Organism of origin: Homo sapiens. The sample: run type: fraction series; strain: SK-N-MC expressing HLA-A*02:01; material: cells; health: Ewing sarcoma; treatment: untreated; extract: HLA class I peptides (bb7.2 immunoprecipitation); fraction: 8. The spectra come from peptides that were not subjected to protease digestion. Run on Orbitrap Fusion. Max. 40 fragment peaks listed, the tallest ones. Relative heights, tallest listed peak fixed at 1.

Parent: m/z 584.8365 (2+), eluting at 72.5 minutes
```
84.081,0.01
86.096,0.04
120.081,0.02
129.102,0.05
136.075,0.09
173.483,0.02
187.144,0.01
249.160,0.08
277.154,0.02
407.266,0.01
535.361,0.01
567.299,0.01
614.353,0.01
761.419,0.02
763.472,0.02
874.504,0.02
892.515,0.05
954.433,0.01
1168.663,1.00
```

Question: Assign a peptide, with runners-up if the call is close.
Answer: YIEDLKKFL
Confidence: 0.99
Also possible: none

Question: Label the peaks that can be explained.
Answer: 407.266 is y3; 535.361 is y4; 763.472 is y6; 892.515 is y7; 277.154 is b2; 874.504 is y7-18; 249.160 is a2; 1168.663 is parent; 84.081 is imm K-17; 86.096 is imm L/I; 120.081 is imm F; 136.075 is imm Y

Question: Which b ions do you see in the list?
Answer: b2.

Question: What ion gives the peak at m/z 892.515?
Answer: The annotation at m/z 892.515 is y7, which stands for the last 7 residues (EDLKKFL), charge 1+.

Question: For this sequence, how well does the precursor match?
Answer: Using the theoretical m/z of 584.8343, one obtains an error of +3.8 ppm.